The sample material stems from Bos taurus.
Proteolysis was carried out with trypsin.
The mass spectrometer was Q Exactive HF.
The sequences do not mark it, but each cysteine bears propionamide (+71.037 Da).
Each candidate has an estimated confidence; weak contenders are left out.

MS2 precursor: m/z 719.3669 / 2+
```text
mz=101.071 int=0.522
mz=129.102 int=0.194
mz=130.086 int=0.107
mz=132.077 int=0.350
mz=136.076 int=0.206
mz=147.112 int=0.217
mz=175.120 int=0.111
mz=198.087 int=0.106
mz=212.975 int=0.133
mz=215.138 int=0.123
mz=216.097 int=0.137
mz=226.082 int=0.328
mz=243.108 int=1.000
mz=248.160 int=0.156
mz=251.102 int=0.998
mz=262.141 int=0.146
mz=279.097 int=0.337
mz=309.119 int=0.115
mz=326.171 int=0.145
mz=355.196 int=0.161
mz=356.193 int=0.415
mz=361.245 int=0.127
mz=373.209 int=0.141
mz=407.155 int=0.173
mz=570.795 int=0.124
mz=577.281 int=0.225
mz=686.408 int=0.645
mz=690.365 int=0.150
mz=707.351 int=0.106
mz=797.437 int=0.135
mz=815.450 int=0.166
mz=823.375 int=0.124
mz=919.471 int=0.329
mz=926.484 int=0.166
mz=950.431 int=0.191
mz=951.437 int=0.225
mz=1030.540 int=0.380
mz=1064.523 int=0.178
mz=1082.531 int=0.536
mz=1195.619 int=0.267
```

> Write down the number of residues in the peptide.
Length: 12 residues.

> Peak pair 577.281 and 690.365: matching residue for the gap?
The spacing comes out at 113.084. That corresponds to leucine or isoleucine (L/I), residue mass 113.084.

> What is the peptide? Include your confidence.
NQIYTQLSEVDK
Conf.: 99%

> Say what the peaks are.
101.071 is imm Q, 129.102 is y1-H2O, 130.086 is y1-NH3, 136.076 is imm Y, 147.112 is y1, 226.082 is b2-NH3, 243.108 is b2, 262.141 is y2, 356.193 is b3, 577.281 is y5, 690.365 is y6, 919.471 is y8, 1064.523 is y9-H2O, 1082.531 is y9, 1195.619 is y10
Further peaks fit a co-eluting peptide: DYQSQEPLDLTK (2+, m/z 718.85): 248.160 is y2, 279.097 is b2, 361.245 is y3, 407.155 is b3, 686.408 is y6, 815.450 is y7, 1030.540 is y9